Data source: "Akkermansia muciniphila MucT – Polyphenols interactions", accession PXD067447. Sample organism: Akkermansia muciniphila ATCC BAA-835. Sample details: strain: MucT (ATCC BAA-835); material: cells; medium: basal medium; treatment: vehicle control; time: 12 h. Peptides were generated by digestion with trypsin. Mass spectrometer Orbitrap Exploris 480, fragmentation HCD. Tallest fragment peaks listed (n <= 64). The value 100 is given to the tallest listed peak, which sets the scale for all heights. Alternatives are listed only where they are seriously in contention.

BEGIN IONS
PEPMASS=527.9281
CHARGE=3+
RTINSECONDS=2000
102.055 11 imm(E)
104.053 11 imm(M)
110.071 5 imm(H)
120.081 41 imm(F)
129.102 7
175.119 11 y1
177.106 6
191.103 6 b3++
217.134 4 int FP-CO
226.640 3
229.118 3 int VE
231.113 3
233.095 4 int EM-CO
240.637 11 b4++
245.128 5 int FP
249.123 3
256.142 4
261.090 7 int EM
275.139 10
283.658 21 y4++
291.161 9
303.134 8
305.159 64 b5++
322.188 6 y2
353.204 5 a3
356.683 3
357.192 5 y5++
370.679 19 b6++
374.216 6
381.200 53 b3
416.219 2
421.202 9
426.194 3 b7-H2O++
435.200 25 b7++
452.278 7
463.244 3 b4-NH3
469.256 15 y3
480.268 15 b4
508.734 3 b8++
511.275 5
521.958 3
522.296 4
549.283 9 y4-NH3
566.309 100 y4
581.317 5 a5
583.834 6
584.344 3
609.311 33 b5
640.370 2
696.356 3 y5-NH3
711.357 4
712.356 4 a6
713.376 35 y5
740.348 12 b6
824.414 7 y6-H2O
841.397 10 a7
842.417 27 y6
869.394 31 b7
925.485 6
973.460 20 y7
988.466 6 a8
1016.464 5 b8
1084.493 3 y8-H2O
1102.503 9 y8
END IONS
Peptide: RSHVEMEFPFFR [very high]
PTMs: none; Formula: C73H104N20O18S; Calculated mass: 1580.7558 Da